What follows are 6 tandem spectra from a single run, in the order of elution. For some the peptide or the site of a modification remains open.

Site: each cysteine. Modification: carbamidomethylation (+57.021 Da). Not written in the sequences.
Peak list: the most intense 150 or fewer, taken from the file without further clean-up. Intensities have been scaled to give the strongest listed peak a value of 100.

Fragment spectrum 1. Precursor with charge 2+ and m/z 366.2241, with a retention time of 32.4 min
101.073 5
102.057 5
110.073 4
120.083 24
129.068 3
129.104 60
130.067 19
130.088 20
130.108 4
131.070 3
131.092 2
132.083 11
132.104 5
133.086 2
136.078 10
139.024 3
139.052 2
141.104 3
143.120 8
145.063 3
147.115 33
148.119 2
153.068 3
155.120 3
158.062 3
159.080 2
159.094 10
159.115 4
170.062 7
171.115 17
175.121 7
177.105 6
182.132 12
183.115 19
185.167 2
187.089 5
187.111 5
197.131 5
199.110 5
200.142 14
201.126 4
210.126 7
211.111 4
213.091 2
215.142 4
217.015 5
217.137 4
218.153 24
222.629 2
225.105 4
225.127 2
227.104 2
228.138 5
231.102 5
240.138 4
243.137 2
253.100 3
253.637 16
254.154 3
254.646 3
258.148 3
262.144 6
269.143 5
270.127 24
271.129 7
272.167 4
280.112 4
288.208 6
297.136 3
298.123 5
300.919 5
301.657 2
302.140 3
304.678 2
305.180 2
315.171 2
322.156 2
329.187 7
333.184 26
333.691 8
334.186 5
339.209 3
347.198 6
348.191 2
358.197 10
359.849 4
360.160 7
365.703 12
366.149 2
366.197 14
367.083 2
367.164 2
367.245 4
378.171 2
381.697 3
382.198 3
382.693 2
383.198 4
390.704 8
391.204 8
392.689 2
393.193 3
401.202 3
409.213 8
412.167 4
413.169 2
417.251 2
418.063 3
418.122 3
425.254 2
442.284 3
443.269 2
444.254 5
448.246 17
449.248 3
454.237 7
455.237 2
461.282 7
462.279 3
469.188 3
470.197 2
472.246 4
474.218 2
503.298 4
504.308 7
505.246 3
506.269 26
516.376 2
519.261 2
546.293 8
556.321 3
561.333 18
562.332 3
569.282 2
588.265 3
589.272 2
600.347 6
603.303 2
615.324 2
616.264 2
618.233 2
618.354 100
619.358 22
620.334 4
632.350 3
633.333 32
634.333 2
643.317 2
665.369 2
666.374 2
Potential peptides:
  IGLTEAK - probable, 95%
Explained intensity: 37%; Order not shown by the fragments: none
Peak identities:
147.115 → y1
218.153 → y2
347.198 → y3
448.246 → y4
561.333 → y5
618.354 → y6
171.115 → b2
129.104 → y1-18
130.088 → y1-17
200.142 → y2-18
201.126 → y2-17
329.187 → y3-18
272.167 → y5-18^2
600.347 → y6-18
143.120 → a2
302.140 → TEA internal
102.057 → immonium E
130.108 → y1-18 iso1
131.092 → y1-17 iso1
148.119 → y1 iso1
449.248 → y4 iso1
562.332 → y5 iso1
619.358 → y6 iso1

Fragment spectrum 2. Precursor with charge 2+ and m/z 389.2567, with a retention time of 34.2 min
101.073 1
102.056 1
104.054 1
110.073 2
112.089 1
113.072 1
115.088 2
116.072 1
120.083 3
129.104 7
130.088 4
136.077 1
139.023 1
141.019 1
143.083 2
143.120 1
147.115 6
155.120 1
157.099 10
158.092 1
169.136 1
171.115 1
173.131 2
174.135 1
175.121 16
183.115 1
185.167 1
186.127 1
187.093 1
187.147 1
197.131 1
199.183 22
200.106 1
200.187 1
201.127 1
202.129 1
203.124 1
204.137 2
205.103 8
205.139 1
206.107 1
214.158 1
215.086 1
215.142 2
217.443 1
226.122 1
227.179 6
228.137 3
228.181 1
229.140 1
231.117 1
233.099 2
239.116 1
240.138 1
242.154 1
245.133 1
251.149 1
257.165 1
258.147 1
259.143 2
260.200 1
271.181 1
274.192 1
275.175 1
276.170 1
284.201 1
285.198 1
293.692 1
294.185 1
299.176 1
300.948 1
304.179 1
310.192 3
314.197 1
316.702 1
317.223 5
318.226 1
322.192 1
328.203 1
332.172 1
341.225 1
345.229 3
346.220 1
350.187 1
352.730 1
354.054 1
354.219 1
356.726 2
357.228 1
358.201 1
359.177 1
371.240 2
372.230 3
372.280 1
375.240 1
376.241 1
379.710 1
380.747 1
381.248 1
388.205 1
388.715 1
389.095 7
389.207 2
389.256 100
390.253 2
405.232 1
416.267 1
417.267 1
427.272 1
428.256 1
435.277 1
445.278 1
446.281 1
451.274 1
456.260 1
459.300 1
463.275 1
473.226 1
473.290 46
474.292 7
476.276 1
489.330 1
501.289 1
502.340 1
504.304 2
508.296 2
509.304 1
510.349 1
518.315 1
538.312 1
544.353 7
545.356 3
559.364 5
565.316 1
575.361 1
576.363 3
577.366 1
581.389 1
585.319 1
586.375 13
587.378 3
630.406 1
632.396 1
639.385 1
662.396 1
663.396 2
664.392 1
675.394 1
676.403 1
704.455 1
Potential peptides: not identified

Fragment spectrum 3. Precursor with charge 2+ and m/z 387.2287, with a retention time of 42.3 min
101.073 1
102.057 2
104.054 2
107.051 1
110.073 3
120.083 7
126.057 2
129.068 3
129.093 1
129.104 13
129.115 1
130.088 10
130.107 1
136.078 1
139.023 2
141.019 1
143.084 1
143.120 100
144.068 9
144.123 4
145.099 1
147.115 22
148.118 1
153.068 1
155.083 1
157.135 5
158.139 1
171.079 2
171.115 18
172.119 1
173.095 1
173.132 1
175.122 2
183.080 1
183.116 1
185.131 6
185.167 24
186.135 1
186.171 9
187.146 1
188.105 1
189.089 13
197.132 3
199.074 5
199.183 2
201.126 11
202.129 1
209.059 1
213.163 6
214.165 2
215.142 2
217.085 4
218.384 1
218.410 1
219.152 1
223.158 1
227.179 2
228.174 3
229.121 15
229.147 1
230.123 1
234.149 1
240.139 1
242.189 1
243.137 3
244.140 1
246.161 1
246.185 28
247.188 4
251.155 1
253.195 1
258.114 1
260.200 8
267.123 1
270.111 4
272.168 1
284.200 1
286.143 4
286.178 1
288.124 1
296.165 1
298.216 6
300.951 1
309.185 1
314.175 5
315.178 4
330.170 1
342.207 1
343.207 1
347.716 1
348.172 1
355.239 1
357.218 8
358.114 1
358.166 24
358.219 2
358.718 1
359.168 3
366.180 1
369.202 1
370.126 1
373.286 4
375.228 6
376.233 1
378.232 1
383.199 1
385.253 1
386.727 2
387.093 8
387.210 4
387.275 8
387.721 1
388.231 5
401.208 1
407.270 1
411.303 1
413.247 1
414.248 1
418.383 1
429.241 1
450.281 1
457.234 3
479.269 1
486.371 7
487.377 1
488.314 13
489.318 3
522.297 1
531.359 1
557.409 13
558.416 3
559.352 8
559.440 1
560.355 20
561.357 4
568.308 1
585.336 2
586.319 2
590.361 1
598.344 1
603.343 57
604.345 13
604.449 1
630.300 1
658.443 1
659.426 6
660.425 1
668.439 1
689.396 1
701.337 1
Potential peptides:
  GLDLEVK - probable, 85%
Explained intensity: 56%; Source protein: ABC transporter ATP-binding protein (RAK27_04430, A0AAW9JQN3); Order not shown by the fragments: G1-L2
Peak identities:
147.115 → y1
246.185 → y2
375.228 → y3
488.314 → y4
603.343 → y5
171.115 → b2
286.143 → b3
129.104 → y1-18
130.088 → y1-17
228.174 → y2-18
357.218 → y3-18
585.336 → y5-18
586.319 → y5-17
143.120 → a2
201.126 → LD-28 internal
215.142 → LE-28 internal
229.121 → LD internal
243.137 → LE internal
342.207 → LDL internal
358.166 → DLE internal
457.234 → DLEV internal
102.057 → immonium E
130.107 → y1-18 iso1
144.123 → a2 iso1
148.118 → y1 iso1
172.119 → b2 iso1
202.129 → LD-28 internal iso1
230.123 → LD internal iso1
244.140 → LE internal iso1
247.188 → y2 iso1
358.219 → y3-18 iso1
359.168 → DLE internal iso1
376.233 → y3 iso1
489.318 → y4 iso1
604.345 → y5 iso1

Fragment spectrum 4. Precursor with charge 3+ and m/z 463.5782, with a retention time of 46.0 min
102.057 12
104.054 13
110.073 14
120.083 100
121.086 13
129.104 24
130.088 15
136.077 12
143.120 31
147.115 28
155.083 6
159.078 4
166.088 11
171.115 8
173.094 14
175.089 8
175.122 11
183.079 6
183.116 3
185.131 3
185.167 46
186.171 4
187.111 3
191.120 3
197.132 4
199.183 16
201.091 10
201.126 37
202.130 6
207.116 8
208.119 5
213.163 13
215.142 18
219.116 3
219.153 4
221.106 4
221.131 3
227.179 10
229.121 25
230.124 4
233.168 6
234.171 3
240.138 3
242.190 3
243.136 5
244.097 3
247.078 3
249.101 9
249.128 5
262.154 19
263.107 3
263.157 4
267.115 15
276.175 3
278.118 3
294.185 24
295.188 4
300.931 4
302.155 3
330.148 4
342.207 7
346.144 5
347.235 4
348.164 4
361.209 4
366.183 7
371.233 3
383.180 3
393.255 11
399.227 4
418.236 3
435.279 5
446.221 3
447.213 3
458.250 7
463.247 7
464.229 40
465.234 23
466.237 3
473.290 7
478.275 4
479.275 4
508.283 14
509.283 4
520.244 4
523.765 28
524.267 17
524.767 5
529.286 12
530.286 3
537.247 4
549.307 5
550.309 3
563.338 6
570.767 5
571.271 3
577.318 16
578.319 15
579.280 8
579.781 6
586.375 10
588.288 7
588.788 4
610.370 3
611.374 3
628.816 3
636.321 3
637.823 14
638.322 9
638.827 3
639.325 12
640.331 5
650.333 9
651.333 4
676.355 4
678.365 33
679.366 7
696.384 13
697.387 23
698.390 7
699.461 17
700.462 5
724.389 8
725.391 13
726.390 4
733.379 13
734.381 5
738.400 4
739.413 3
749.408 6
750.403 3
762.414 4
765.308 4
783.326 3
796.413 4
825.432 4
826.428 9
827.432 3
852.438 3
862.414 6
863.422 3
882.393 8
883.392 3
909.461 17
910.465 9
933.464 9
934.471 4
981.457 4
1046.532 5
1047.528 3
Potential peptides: no reliable match

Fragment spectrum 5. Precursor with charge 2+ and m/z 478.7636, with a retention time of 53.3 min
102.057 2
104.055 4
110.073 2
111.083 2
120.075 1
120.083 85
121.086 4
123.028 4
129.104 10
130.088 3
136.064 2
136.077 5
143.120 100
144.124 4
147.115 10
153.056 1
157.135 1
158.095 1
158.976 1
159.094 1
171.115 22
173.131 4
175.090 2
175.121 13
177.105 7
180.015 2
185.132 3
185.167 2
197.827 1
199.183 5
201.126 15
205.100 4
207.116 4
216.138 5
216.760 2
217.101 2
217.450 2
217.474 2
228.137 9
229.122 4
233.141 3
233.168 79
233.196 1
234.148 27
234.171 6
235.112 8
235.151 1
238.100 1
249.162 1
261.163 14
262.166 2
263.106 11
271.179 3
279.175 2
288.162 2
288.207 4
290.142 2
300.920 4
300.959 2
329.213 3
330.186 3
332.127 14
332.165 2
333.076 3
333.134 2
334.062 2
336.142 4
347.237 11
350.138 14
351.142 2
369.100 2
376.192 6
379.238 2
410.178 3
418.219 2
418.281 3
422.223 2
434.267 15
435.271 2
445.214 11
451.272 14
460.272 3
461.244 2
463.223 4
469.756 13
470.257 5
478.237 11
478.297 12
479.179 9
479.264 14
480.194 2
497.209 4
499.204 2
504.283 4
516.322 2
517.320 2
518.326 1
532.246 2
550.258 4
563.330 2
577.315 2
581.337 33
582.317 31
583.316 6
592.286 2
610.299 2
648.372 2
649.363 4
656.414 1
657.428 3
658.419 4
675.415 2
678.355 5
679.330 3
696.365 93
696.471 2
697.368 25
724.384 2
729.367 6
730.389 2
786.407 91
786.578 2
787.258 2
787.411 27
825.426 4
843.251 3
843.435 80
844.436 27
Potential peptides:
  IFDFSLSK - secure, 98%
Explained intensity: 54%; Source protein: Aldo/keto reductase (RAK27_15560, A0AAW9K955); Order not shown by the fragments: none
Peak identities:
147.115 → y1
234.148 → y2
347.237 → y3
434.267 → y4
581.337 → y5
696.365 → y6
843.435 → y7
422.223 → y7^2
261.163 → b2
376.192 → b3
610.299 → b5
129.104 → y1-18
130.088 → y1-17
216.138 → y2-18
563.330 → y5-18
678.355 → y6-18
825.426 → y7-18
592.286 → b5-18
233.168 → a2
469.756 → p-18^2
173.131 → SL-28 internal
201.126 → SL internal
207.116 → FS-28 internal
217.101 → FS-18 internal
235.112 → FS internal
263.106 → FD internal
288.162 → SLS internal
332.127 → DFS-18 internal
350.138 → DFS internal
410.178 → FDF internal
463.223 → DFSL internal
497.209 → FDFS internal
120.083 → immonium F
121.086 → immonium F iso1
234.171 → a2 iso1
235.151 → y2 iso1
262.166 → b2 iso1
333.134 → DFS-18 internal iso1
351.142 → DFS internal iso1
435.271 → y4 iso1
470.257 → p-18^2 iso1
697.368 → y6 iso1
844.436 → y7 iso1

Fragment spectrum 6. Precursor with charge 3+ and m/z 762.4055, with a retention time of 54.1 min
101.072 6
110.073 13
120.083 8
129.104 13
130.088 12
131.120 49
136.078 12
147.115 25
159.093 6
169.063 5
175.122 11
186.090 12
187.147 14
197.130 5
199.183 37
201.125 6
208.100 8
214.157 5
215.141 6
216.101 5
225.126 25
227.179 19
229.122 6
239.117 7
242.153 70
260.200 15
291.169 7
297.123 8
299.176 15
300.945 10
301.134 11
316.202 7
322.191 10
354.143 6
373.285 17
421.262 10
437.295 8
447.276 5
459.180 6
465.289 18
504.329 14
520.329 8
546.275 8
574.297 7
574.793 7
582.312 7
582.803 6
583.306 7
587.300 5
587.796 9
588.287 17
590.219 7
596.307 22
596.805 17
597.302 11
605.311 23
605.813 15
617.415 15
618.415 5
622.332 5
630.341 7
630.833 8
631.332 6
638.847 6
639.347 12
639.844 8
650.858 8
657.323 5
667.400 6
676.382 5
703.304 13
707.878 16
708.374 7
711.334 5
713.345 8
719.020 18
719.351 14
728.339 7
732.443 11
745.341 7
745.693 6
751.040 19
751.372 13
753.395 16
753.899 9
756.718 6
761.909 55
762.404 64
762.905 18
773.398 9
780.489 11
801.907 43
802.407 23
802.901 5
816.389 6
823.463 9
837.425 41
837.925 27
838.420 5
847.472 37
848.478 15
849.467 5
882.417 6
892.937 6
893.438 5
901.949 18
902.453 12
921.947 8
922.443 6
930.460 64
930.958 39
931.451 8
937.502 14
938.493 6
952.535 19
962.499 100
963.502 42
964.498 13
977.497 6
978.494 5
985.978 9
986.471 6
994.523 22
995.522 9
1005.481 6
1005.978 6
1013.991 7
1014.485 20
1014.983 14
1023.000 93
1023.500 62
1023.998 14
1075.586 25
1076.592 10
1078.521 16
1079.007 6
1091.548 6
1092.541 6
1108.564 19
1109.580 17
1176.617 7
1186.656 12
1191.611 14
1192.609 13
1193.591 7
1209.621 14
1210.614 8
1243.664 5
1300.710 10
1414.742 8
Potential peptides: no peptide assigned

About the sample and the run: Recorded for this sample: material: bacterial cells; medium: meat simulation medium; time: exponential growth phase. Proteins were proteolysed with trypsin. Run on Q Exactive HF-X, fragmented with HCD.